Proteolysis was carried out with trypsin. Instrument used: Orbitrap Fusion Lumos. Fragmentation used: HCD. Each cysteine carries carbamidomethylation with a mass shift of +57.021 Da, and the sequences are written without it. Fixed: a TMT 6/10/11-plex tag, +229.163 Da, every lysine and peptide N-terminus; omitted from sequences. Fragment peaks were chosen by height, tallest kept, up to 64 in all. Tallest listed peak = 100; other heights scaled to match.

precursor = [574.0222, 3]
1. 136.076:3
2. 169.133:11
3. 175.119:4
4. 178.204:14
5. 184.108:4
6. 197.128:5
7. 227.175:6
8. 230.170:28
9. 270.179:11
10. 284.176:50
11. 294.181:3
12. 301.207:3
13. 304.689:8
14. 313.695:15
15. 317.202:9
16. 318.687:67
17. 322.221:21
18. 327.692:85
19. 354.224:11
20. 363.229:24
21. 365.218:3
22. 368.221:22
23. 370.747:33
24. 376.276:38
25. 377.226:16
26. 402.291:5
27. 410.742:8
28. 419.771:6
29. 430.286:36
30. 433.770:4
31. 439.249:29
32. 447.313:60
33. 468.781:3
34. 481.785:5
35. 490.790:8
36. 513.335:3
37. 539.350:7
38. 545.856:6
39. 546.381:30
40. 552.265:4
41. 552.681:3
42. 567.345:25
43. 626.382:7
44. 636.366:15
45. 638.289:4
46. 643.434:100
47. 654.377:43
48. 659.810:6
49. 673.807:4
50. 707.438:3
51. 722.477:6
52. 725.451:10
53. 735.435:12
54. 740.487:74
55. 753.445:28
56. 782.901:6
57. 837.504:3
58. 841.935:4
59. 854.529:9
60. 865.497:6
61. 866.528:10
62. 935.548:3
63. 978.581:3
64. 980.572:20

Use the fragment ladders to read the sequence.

The precursor appears at m/z 574.0222 with charge 3+; its neutral mass is 1719.045 Da.

y ions: C-terminus first, starting mass water plus a proton (19.018):
y1 376.276: +357.258 = K(+229.16)
y2 447.313: +71.037 = A
y3 546.381: +99.068 = V
y4 643.434: +97.053 = P
y5 740.487: +97.053 = P
y6 854.529: +114.042 = N
MH+ - last y ion: 865.52 = unidentified residues

b fragments, read from the N-terminus, starting with one proton (1.007):
b1 317.202: +316.195 = S with the terminal +229.16
b2 430.286: +113.084 = L/I
b3 567.345: +137.059 = H
b4 654.377: +87.032 = S
b5 753.445: +99.068 = V
b6 866.528: +113.083 = L/I
b7 980.572: +114.044 = N

The peptide comes out as SLHSVINPPVAK, calculated mass 1719.045 Da. The steps do not tell L from I, so the letters chosen there are not shown by the ladders.

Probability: 0.99
Peak annotations: {"169.133": "internal-PV-CO", "197.128": "internal-PV", "230.170": "intact tag", "284.176": "b3++", "294.181": "internal-PPV", "317.202": "b1+", "318.687": "b4-H2O++", "322.221": "y4++", "327.692": "b4++", "365.218": "internal-PPVA", "368.221": "b5-H2O++", "370.747": "y5++", "376.276": "y1+", "377.226": "b5++", "402.291": "a2+", "430.286": "b2+", "433.770": "b6++", "447.313": "y2+", "481.785": "b7-H2O++", "490.790": "b7++", "539.350": "a3+", "546.381": "y3+", "567.345": "b3+", "626.382": "a4+", "636.366": "b4-H2O+", "643.434": "y4+", "654.377": "b4+", "725.451": "a5+", "735.435": "b5-H2O+", "740.487": "y5+", "753.445": "b5+", "837.504": "y6-NH3+", "854.529": "y6+", "866.528": "b6+", "980.572": "b7+"}